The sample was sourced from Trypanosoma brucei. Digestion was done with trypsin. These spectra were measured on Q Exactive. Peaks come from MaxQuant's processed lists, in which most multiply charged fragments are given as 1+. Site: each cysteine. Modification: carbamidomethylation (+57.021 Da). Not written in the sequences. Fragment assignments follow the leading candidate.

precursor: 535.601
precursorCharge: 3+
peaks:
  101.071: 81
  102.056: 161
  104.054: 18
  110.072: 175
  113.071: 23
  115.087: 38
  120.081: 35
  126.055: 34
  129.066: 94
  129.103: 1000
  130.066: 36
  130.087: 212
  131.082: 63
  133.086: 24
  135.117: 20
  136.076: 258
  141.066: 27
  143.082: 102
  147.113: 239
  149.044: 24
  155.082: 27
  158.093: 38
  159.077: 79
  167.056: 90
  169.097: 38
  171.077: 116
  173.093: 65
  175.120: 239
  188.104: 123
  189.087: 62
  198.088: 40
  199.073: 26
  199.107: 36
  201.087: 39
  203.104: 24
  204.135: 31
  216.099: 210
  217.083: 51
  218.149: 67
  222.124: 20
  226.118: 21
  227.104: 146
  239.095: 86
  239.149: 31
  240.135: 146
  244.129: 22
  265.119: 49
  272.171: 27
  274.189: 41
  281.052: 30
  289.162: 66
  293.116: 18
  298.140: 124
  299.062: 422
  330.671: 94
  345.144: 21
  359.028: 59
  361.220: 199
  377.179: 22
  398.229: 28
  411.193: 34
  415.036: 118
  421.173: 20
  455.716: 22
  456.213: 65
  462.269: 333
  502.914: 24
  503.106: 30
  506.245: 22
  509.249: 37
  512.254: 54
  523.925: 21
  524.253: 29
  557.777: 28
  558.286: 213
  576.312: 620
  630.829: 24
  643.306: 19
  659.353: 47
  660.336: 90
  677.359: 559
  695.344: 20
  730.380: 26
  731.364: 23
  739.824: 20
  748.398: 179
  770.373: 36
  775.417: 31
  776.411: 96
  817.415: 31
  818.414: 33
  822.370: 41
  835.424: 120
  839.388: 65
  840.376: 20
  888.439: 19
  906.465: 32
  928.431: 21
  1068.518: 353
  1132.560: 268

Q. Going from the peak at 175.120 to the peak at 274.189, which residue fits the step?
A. Gap: 99.069 | Match: valine (V) | Residue mass: 99.068

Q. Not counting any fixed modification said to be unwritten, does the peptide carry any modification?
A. None.

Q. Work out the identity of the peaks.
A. 175.120 is y1 +R, 274.189 is y2 +V, 361.220 is y3 +S, 462.269 is y4 +T, 576.312 is y5 +N, 677.359 is y6 +T, 748.398 is y7 +A, 835.424 is y8 +S, 906.465 is y9 +A, 1132.560 is y11 +PE, 630.829 is y12(2+) +K, 695.344 is y13(2+) +E, 216.099 is b2 +NT, 345.144 is b3 +E, 770.373 is b7, 928.431 is b9 +SA, 158.093 is y1-NH3, 659.353 is y6-H2O, 660.336 is y6-NH3, 330.671 is y6-NH3(2+), 730.380 is y7-H2O, 731.364 is y7-NH3, 817.415 is y8-H2O, 818.414 is y8-NH3, 509.249 is y10-H2O(2+), 557.777 is y11-H2O(2+), 198.088 is b2-H2O, 199.073 is b2-NH3, 456.213 is b4-NH3, 377.179 is b7-NH3(2+), 839.388 is b8-H2O, 840.376 is b8-NH3, 455.716 is b9-H2O(2+), 506.245 is b10-H2O(2+), 188.104 is a2, 298.140 is PEA internal, 102.056 is imm E

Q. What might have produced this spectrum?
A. NTEKPEASATNTSVR
Estimated confidence: very strong
Competing matches: none

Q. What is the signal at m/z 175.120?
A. Identity of m/z 175.120: y1 - the last residue (R), charge 1+.

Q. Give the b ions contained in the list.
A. b2, b3, b7 and b9.

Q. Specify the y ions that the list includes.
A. y1, y2, y3, y4, y5, y6, y7, y8, y9, y11, y12 and y13.